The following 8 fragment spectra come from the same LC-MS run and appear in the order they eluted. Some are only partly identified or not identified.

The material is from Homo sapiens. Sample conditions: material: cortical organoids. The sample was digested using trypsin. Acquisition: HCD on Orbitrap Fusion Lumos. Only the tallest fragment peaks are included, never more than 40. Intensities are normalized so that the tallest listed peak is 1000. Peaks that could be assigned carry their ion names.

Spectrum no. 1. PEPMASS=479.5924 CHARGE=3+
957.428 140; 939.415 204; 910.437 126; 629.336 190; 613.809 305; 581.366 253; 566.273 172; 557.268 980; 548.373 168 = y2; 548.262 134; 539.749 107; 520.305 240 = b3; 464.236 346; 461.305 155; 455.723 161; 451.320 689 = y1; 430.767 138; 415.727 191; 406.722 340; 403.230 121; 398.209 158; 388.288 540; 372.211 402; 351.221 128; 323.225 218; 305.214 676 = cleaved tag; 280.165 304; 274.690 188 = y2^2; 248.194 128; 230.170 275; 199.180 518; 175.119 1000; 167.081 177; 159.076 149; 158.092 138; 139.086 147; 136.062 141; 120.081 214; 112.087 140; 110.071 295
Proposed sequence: [TMTpro]-TGGTTS[Phospho]PK[TMTpro], probability 45%; [TMTpro]-TGGTT[Phospho]SPK[TMTpro], probability 25%; [TMTpro]-TGGT[Phospho]TSPK[TMTpro], probability 20%
The peaks do not settle the modification site.
Source protein: Protein bassoon (BSN, Q9UPA5)
Organism: Homo sapiens

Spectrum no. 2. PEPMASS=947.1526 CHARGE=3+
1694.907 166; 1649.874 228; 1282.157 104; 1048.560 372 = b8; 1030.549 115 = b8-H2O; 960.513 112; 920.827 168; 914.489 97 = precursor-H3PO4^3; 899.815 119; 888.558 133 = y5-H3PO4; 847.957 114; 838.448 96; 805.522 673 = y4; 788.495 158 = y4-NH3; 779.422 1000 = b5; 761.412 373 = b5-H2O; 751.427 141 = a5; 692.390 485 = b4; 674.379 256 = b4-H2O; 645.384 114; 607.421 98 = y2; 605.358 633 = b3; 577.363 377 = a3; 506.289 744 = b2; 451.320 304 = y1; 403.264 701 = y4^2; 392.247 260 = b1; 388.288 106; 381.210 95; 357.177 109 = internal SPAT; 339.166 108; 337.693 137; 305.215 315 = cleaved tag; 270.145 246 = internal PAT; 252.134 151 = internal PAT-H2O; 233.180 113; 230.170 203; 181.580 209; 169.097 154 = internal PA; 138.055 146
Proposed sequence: [TMTpro]-SNVSSPATPTASSSSSTT[Phospho]PTRK[TMTpro], probability 80%

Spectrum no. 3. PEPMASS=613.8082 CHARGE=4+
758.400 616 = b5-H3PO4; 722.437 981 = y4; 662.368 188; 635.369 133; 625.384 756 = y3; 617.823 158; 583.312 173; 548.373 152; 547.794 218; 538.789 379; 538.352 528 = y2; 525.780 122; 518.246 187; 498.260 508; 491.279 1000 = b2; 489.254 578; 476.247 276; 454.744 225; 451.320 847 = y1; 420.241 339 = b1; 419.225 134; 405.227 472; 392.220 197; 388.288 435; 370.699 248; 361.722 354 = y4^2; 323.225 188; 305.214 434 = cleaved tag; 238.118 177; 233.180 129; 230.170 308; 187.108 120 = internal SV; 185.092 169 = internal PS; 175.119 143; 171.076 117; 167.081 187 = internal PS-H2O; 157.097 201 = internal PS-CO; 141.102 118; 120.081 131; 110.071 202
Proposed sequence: [TMTpro]-DAPTS[Phospho]PASVASSSSTPSSK[TMTpro], probability 60%; [TMTpro]-DAPT[Phospho]SPASVASSSSTPSSK[TMTpro], probability 20%
The peaks do not settle the modification site.
Source protein: Transducin-like enhancer protein 3 (TLE3, Q04726)
Organism: Homo sapiens

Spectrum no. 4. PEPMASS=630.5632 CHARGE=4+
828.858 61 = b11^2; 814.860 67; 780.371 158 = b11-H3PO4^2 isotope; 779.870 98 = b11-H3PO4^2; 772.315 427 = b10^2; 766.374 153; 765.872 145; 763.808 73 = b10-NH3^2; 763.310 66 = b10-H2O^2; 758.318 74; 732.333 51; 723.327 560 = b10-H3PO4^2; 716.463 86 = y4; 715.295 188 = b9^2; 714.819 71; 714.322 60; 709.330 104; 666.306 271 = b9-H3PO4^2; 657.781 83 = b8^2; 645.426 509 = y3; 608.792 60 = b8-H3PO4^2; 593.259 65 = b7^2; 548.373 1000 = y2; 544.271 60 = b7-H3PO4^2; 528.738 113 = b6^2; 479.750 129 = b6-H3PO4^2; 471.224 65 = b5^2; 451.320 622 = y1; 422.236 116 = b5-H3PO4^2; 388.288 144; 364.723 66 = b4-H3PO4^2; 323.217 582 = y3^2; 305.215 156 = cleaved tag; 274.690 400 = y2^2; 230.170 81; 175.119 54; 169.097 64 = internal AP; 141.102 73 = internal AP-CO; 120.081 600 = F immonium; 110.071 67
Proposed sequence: [TMTpro]-RT[Phospho]PSDDEEDNLFAPPK[TMTpro], probability 65%; [TMTpro]-RTPS[Phospho]DDEEDNLFAPPK[TMTpro], probability 35%
The peaks do not settle the modification site.

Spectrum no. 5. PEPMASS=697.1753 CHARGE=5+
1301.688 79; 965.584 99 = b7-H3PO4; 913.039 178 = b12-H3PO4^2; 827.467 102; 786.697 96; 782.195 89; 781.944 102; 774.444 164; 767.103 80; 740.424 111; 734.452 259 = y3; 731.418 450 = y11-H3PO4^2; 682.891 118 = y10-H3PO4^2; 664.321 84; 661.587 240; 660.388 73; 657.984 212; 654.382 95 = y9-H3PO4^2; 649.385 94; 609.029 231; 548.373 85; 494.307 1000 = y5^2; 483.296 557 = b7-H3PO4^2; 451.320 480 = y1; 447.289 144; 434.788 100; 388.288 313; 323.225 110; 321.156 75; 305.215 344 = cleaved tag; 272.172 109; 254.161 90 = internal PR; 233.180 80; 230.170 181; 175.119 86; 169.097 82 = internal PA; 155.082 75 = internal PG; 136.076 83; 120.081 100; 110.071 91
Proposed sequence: [TMTpro]-RPAPAVS[Phospho]PGSWK[TMTpro]PGPPGS[Phospho]PRPWK[TMTpro], probability 90%
Formula: C136[13C]21H246N36[15N]6O42P2
Calculated monoisotopic mass: 3480.8407 Da
Error: -0.2 ppm
Backbone bonds with an ion: 3 of 22
Source protein: Chromosome alignment-maintaining phosphoprotein 1 (CHAMP1, Q96JM3)
Organism: Homo sapiens
Order taken from the database: R1-S18, P19-R20, P21-W22

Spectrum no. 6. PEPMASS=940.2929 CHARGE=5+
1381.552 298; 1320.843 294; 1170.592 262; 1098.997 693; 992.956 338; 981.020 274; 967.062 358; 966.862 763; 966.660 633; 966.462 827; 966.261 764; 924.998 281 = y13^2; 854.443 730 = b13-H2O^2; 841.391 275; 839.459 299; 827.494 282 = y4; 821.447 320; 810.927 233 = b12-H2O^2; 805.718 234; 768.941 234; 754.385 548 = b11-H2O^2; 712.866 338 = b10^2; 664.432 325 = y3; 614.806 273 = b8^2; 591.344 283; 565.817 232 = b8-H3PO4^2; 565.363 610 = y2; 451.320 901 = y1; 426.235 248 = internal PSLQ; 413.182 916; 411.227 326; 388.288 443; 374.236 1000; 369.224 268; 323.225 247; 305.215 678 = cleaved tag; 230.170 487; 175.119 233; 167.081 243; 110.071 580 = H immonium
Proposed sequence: [TMTpro]-S[Phospho]PPVQPHTPVTISLGTAPSLQNNQPVEFNHAINYVNK[TMTpro], probability 50%; [TMTpro]-SPPVQPHT[Phospho]PVTISLGTAPSLQNNQPVEFNHAINYVNK[TMTpro], probability 10%
The peaks do not settle the modification site.

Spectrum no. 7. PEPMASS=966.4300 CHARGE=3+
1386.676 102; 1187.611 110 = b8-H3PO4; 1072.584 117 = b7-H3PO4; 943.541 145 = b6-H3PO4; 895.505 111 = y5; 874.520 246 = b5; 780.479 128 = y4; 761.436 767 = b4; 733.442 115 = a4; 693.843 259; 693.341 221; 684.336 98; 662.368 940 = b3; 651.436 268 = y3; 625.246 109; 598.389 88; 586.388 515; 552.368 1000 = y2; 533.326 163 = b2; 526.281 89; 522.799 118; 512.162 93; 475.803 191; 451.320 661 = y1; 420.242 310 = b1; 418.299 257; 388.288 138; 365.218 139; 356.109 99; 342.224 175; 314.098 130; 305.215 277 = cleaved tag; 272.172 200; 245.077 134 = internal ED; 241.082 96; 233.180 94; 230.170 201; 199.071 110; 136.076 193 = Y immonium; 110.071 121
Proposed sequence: [TMTpro]-DIEVLS[Phospho]EDTDY[Phospho]EEDEVTK[TMTpro], probability 55%; [TMTpro]-DIEVLS[Phospho]EDT[Phospho]DYEEDEVTK[TMTpro], probability 40%
The peaks do not settle the modification site.
Source protein: AT-rich interactive domain-containing protein 4B (ARID4B, Q4LE39)
Organism: Homo sapiens

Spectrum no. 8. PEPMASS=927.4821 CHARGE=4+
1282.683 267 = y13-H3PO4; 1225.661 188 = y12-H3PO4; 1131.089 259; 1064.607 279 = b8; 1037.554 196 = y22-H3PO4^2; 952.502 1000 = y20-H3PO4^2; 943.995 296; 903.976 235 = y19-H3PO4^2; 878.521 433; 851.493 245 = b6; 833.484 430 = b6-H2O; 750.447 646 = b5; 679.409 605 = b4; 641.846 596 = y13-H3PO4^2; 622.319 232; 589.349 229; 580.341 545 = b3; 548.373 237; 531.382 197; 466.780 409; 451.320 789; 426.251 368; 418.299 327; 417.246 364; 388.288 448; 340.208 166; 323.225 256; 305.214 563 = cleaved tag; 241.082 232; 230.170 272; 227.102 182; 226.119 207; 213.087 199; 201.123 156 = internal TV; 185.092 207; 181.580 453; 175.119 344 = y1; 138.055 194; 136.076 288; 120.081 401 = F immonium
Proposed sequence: [TMTpro]-FGAVATVNLATGEGLPPLGAADGALGPGS[Phospho]RESTLR, probability 35%; [TMTpro]-FGAVATVNLATGEGLPPLGAADGALGPGSRES[Phospho]TLR, probability 35%; [TMTpro]-FGAVATVNLATGEGLPPLGAADGALGPGSREST[Phospho]LR, probability 20%
The peaks do not settle the modification site.
Source protein: Phospholipid phosphatase-related protein type 3 (PLPPR3, Q6T4P5)
Organism: Homo sapiens